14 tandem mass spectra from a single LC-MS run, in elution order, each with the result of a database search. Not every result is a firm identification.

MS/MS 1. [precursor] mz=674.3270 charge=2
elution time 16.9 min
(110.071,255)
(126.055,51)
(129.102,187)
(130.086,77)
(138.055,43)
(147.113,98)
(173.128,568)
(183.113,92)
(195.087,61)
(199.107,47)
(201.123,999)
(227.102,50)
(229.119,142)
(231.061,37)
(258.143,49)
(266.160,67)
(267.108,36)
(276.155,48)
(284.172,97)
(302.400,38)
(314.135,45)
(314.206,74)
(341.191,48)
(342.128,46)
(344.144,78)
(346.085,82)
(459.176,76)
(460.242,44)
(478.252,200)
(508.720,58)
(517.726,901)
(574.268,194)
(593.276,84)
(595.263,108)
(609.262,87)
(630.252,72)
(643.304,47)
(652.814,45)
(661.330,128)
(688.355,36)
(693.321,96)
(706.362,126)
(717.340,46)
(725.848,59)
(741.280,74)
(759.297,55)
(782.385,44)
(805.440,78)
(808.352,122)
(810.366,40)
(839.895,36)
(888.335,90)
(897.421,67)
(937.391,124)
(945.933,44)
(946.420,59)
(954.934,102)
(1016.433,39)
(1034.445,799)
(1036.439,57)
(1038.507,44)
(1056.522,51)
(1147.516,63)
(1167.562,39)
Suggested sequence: SLLPEDC(cam)KEEK - very high
Modified residues: carbamidomethylation on C7 | Molecular formula: C56H94N14O22S | Mass error: +0.5 ppm | Share of listed intensity explained: 62% | Source protein: Plasma kallikrein (KLKB1, P03952) | Precursor neutral mass: 1346.639 Da | Specificity: one end was not made by the enzyme | Residues the ladder does not order: S1-L2, C7-E9
Peak assignments: 129.102 is y1-18, 130.086 is y1-17, 147.113 is y1, 173.128 is a2, 183.113 is b2-18, 199.107 is internal-PE-28, 201.123 is b2, 227.102 is internal-PE, 258.143 is y2-18, 276.155 is y2, 314.206 is b3, 342.128 is internal-PED, 508.720 is y8-18^2, 517.726 is y8^2, 574.268 is y9^2, 630.252 is internal-PEDC(cam)K, 693.321 is y5, 759.297 is internal-PEDC(cam)KE, 808.352 is y6, 937.391 is y7, 1016.433 is y8-18, 1034.445 is y8, 1147.516 is y9

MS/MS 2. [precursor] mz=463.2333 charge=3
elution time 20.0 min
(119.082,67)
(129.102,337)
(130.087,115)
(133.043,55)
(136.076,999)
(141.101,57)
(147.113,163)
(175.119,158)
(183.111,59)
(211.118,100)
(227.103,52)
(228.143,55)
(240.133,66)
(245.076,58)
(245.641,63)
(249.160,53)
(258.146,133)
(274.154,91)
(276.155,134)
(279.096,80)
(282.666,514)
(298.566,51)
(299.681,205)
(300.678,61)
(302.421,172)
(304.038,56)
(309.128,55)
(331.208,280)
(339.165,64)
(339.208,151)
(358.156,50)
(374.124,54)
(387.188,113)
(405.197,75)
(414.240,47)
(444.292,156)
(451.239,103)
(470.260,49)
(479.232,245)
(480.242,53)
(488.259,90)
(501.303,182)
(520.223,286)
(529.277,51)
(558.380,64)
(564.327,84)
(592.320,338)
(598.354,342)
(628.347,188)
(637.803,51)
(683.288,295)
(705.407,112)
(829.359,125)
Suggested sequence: INH(cam)GILYDEEK - moderate; (cam)-INHGILYDEEK - very low
These differ only in where the modification sits.
Precursor neutral mass: 1386.678 Da
Peak assignments, assuming the first: 129.102 is y1-18, 130.087 is y1-17, 136.076 is Y immonium, 147.113 is y1, 258.146 is y2-18, 276.155 is y2, 387.188 is y3-18, 405.197 is y3, 451.239 is a4, 479.232 is b4, 520.223 is y4, 564.327 is a5, 592.320 is b5, 637.803 is y10^2, 683.288 is y5, 705.407 is b6

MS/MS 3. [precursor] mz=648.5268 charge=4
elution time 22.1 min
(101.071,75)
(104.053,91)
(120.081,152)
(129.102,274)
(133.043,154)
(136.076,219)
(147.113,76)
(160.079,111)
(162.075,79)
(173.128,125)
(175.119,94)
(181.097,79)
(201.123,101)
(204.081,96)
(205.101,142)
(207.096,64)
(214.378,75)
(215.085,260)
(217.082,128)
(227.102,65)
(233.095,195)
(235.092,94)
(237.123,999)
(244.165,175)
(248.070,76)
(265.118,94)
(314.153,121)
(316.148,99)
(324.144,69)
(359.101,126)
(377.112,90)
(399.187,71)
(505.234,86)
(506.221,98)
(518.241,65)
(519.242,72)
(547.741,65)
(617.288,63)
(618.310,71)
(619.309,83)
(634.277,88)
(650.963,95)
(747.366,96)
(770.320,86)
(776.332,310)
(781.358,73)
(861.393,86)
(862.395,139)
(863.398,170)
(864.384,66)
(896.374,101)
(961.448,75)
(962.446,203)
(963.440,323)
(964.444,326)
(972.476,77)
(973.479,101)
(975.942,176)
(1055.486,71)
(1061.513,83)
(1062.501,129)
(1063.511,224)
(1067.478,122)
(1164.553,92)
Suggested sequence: TYC(cam)SEPEKVDKDNEDFQESN(deam)R - moderate; TYC(cam)SEPEKVDKDNEDFQ(deam)ESNR - very low
These differ only in where the modification sits.
Source protein: Ceruloplasmin (CP, P00450) | Precursor neutral mass: 2590.078 Da
Peak assignments, assuming the first: 101.071 is Q immonium, 120.081 is F immonium, 133.043 is C(cam) immonium, 136.076 is Y immonium, 175.119 is y1, 237.123 is a2, 265.118 is b2, 359.101 is internal-C(cam)SE-18, 377.112 is internal-C(cam)SE, 506.221 is y4, 547.741 is b9^2, 634.277 is y5, 650.963 is y16^3, 776.332 is y19^3, 781.358 is y6, 896.374 is y7, 975.942 is y16^2

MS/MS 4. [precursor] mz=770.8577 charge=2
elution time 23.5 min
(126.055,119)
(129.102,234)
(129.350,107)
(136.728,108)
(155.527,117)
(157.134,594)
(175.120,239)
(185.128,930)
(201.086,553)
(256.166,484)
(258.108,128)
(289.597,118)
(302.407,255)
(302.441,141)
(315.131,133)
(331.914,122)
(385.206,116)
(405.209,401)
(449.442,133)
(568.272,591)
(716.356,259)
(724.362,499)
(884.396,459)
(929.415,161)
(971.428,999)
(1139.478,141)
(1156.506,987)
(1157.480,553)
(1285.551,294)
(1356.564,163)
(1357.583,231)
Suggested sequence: ALAEGQSC(cam)GVYTER - very high
Modified residues: carbamidomethylation on C8 | Molecular formula: C63H101N19O24S | Mass error: +1.4 ppm | Share of listed intensity explained: 73% | Source protein: Insulin-like growth factor-binding protein 5 (IGFBP5, P24593) | Precursor neutral mass: 1539.701 Da | Specificity: one end was not made by the enzyme | Residues the ladder does not order: A1-L2, G5-Q6, G9-V10, T12-E13
Peak assignments: 157.134 is a2, 175.120 is y1, 185.128 is b2, 201.086 is internal-AE, 256.166 is b3, 258.108 is internal-AEG, 315.131 is internal-EGQ, 385.206 is b4, 405.209 is y3, 568.272 is y4, 724.362 is y6, 884.396 is y7, 971.428 is y8, 1139.478 is y10-17, 1156.506 is y10, 1285.551 is y11

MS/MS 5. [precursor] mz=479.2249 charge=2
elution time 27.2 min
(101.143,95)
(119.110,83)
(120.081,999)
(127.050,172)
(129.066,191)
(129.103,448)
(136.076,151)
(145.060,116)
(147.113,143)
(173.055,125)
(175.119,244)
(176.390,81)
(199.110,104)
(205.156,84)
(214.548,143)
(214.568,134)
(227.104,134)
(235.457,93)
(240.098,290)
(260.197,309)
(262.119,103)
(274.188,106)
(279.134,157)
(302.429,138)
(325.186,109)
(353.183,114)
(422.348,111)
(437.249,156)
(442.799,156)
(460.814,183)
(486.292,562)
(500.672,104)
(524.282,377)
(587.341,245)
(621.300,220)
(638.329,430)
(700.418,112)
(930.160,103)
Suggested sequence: GDFNSYVR - very high
Modified residues: none | Molecular formula: C42H60N12O14 | Mass error: +0.1 ppm | Share of listed intensity explained: 38% | Precursor neutral mass: 956.435 Da | Specificity: one end was not made by the enzyme | Residues the ladder does not order: G1-D2
Peak assignments: 120.081 is F immonium, 136.076 is Y immonium, 145.060 is a2, 173.055 is b2, 175.119 is y1, 274.188 is y2, 437.249 is y3, 524.282 is y4, 621.300 is y5-17, 638.329 is y5

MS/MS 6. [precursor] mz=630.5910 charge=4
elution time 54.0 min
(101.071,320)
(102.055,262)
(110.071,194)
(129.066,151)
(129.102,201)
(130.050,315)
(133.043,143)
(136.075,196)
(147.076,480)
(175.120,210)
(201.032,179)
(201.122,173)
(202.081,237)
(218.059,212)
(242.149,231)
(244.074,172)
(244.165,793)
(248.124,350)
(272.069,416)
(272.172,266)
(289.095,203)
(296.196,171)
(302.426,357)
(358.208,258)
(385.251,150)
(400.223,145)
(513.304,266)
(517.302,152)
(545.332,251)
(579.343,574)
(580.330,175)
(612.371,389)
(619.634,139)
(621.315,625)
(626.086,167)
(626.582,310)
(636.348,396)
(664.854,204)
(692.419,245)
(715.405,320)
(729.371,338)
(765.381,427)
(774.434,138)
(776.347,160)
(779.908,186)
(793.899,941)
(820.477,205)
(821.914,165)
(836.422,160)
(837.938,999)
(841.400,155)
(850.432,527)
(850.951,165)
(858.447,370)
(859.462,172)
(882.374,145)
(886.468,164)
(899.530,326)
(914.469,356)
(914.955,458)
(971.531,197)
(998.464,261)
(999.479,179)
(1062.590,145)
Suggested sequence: H(cam)RPRPYPPNVGEEIQIGHIPR - low; (cam)-HRPRPYPPNVGEEIQIGHIPR - very low
These differ only in where the modification sits.
Precursor neutral mass: 2518.335 Da
Peak assignments, assuming the first: 101.071 is Q immonium, 102.055 is E immonium, 110.071 is H immonium, 136.075 is Y immonium, 175.120 is y1, 272.172 is y2, 385.251 is y3, 579.343 is y5, 626.086 is prec-18^4, 636.348 is b10^2, 664.854 is b11^2, 692.419 is y6, 729.371 is b12^2, 779.908 is y14^2, 793.899 is b13^2, 820.477 is y7, 850.432 is b14^2, 914.469 is b15^2, 1062.590 is y9

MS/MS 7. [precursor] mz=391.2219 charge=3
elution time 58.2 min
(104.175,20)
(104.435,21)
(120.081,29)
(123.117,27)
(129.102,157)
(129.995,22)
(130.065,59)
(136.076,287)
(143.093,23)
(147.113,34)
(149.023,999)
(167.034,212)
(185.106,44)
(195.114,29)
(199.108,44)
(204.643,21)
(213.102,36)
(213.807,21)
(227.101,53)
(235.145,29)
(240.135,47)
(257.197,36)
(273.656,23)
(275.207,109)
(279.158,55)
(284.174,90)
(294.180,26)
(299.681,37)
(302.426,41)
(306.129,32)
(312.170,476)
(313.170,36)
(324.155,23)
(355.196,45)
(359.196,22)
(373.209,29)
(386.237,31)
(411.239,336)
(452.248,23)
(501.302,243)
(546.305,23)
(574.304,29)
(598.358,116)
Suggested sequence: (+26)-VWVYPPEKK - high
Modified residues: an acetaldehyde adduct on the N-terminus | Mass error: +0.1 ppm | Share of listed intensity explained: 54% | Source protein: Hemopexin (HPX, P02790) | Precursor neutral mass: 1170.644 Da | Residues the ladder does not order: V1-W2, P6-E7
Peak assignments: 129.102 is y1-18, 136.076 is Y immonium, 147.113 is y1, 195.114 is internal-PP, 199.108 is internal-PE-28, 227.101 is internal-PE, 257.197 is y2-18, 275.207 is y2, 284.174 is a2, 299.681 is y5^2, 312.170 is b2, 324.155 is internal-PPE, 355.196 is internal-PEK, 386.237 is y3-18, 411.239 is b3, 452.248 is internal-PPEK, 501.302 is y4, 546.305 is a4, 574.304 is b4, 598.358 is y5

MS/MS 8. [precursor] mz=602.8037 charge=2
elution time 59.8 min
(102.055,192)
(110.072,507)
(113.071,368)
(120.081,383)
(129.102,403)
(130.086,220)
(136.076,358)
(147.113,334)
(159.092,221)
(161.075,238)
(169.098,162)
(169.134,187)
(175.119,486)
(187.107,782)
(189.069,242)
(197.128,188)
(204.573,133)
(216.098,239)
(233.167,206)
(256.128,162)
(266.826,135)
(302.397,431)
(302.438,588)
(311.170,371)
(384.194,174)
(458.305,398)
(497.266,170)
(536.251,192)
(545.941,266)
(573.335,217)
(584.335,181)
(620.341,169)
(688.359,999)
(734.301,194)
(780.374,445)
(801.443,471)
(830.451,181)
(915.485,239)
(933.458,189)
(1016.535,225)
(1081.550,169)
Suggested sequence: GMTNIN(deam)DGLLR - very high
Modified residues: deamidation on N6 | Molecular formula: C49H85N15O18S | Mass error: +0.9 ppm | Share of listed intensity explained: 28% | Source protein: Inter-alpha-trypsin inhibitor heavy chain H3 (ITIH3, Q06033) | Precursor neutral mass: 1203.593 Da | Residues the ladder does not order: G1-M2, G8-L10
Peak assignments: 161.075 is a2, 175.119 is y1, 189.069 is b2, 458.305 is y4, 573.335 is y5, 688.359 is y6, 801.443 is y7, 915.485 is y8, 1016.535 is y9

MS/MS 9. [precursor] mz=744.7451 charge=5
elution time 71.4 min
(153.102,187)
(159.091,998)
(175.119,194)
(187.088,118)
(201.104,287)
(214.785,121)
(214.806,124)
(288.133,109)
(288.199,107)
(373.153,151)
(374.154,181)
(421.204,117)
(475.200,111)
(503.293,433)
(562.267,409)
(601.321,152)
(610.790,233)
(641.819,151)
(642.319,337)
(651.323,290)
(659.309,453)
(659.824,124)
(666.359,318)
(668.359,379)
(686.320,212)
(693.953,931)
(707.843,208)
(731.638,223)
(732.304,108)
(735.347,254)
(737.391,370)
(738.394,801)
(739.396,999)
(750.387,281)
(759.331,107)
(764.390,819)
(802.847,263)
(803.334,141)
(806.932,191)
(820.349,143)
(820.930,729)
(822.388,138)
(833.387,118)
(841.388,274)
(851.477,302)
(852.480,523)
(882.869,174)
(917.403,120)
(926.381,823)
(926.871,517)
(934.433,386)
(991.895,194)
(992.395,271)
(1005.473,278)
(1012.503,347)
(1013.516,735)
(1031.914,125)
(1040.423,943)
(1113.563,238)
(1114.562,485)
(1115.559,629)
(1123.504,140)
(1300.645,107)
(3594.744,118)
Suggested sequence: DHSHGPPLPQGPPPLLPMSC(cam)SSC(cam)QHATFGTN(-nh3)GAQR - low; DHSHGPPLPQGPPPLLPMSC(cam)SSC(cam)QHATFGTNGAQ(-nh3)R - very low
These differ only in where the modification sits.
Precursor neutral mass: 3718.689 Da
Peak assignments, assuming the first: 175.119 is y1, 421.204 is b8^2, 562.267 is b11^2, 610.790 is b12^2, 659.309 is b13^2, 686.320 is y7, 693.953 is y19^3, 707.843 is b14^2, 731.638 is y20^3, 759.331 is y14^2, 764.390 is b15^2, 802.847 is y15^2, 820.930 is b16^2, 833.387 is y8, 841.388 is b8, 882.869 is y16^2, 917.403 is y9-17, 926.381 is y17^2, 934.433 is y9, 991.895 is y18^2, 992.395 is y18^2+i, 1005.473 is y10, 1031.914 is y19-17^2, 1040.423 is y19^2

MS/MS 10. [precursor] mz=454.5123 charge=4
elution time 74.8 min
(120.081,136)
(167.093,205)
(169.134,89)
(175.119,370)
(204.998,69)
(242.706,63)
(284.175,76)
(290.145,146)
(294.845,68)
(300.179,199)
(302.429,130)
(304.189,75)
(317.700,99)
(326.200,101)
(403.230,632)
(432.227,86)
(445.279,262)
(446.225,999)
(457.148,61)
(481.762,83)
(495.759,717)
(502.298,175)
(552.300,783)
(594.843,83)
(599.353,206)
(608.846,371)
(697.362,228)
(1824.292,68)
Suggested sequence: RPDSLQH(cam)VLLPVLDR - moderate
Precursor neutral mass: 1814.020 Da
Peak assignments: 175.119 is y1, 290.145 is y2, 300.179 is y5^2, 403.230 is y3, 446.225 is b7^2, 495.759 is b8^2, 502.298 is y4, 552.300 is b9^2, 599.353 is y5, 608.846 is b10^2, 697.362 is b6

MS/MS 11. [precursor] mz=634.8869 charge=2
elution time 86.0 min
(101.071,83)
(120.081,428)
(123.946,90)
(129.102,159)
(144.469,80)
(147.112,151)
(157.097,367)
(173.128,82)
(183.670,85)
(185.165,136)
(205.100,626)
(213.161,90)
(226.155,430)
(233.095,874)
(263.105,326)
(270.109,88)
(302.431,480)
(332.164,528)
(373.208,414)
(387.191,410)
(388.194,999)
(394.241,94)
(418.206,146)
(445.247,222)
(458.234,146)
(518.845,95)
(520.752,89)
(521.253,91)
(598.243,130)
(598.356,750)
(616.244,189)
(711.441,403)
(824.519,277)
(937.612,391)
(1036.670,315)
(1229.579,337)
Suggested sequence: TMVLILPKPEK - very high
Modified residues: none | Molecular formula: C59H105N13O15S | Mass error: +1.5 ppm | Share of listed intensity explained: 55% | Source protein: Antithrombin-III (SERPINC1, P01008) | Precursor neutral mass: 1267.759 Da | Specificity: one end was not made by the enzyme | Residues the ladder does not order: T1-M2, P7-K8, P9-E10
Peak assignments: 129.102 is y1-18, 147.112 is y1, 185.165 is internal-VL-28, 205.100 is a2, 213.161 is internal-VL, 226.155 is internal-PK, 233.095 is b2, 332.164 is b3, 373.208 is y3, 445.247 is b4, 518.845 is y9^2, 598.356 is y5, 711.441 is y6, 824.519 is y7, 937.612 is y8, 1036.670 is y9

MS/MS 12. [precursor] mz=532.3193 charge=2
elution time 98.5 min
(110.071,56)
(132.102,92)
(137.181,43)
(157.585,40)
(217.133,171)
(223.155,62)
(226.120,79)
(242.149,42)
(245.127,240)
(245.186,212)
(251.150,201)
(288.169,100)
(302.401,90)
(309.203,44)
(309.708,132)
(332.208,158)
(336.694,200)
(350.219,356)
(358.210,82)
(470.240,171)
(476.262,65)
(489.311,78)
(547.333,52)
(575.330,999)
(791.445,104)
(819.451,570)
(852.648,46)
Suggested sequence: HLVPGAPFLL - very high
Modified residues: none | Molecular formula: C53H82N12O11 | Mass error: +1.4 ppm | Share of listed intensity explained: 87% | Precursor neutral mass: 1062.624 Da | Specificity: one end was not made by the enzyme | Residues the ladder does not order: H1-L2, P4-A6
Peak assignments: 110.071 is H immonium, 132.102 is y1, 217.133 is internal-PF-28, 223.155 is a2, 226.120 is internal-PGA, 245.127 is internal-PF, 245.186 is y2, 251.150 is b2, 288.169 is b6^2, 332.208 is b3-18, 336.694 is b7^2, 350.219 is b3, 358.210 is internal-PFL, 470.240 is internal-PGAPF, 489.311 is y4, 547.333 is a6, 575.330 is b6, 819.451 is b8

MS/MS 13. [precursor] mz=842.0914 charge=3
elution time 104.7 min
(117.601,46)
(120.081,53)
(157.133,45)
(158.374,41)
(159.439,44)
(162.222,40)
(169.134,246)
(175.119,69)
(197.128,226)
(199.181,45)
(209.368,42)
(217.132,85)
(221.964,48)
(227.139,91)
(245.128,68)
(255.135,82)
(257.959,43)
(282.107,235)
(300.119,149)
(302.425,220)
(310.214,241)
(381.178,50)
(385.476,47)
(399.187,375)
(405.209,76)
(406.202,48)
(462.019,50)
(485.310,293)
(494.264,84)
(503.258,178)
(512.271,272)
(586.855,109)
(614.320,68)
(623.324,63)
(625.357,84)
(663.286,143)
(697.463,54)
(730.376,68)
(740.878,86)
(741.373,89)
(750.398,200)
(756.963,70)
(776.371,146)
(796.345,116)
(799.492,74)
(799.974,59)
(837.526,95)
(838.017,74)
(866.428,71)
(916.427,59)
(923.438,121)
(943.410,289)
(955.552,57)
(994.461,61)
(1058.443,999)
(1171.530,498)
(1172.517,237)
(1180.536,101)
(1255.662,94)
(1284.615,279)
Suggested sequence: (+26)-EVGTPHGIILDSVDAAFIC(cam)PGSSR - very low
Precursor neutral mass: 2523.252 Da
Peak assignments: 120.081 is F immonium, 175.119 is y1, 227.139 is a2, 245.128 is y2-17, 255.135 is b2, 406.202 is y4, 503.258 is y5, 614.320 is b12-18^2, 623.324 is b12^2, 663.286 is y6, 730.376 is b14^2, 776.371 is y7, 923.438 is y8, 994.461 is y9, 1180.536 is y11

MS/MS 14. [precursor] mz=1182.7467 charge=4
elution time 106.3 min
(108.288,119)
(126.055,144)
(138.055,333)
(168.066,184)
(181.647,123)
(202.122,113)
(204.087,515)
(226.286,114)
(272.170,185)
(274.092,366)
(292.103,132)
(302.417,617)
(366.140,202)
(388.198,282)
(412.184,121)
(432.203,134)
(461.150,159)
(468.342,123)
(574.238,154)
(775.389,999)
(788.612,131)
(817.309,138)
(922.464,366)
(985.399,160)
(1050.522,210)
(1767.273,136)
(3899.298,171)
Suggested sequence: DEDTLQDPAPLEC(cam)GQGFSQQENGHC(cam)MDTNEC(cam)IQFPFVC(cam)PR selected as M+1 - very low; DEDTLQDPAPLEC(cam)GQGFSQQEN(deam)GHC(cam)MDTNEC(cam)IQFPFVC(cam)PR - very low
Either deamidation, or the instrument picked a heavier isotope.
Precursor neutral mass: 4726.958 Da (M+1 peak)
Peak assignments, assuming the first: 272.170 is y2, 388.198 is y6^2, 412.184 is internal-QDPA, 432.203 is y3, 461.150 is b4, 574.238 is b5, 775.389 is y6, 817.309 is b7, 922.464 is y7, 985.399 is b9, 1050.522 is y8

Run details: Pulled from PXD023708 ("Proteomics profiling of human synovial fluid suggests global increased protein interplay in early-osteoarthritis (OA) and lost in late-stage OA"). Organism: Homo sapiens. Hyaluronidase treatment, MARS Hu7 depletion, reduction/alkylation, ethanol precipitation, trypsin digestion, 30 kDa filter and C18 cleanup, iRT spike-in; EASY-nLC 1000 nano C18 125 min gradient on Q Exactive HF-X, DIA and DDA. Recorded for this sample: material: synovial fluid; clinical group: knee osteoarthritis. The digestion used trypsin. How were the spectra acquired? On Q Exactive HF-X, using HCD.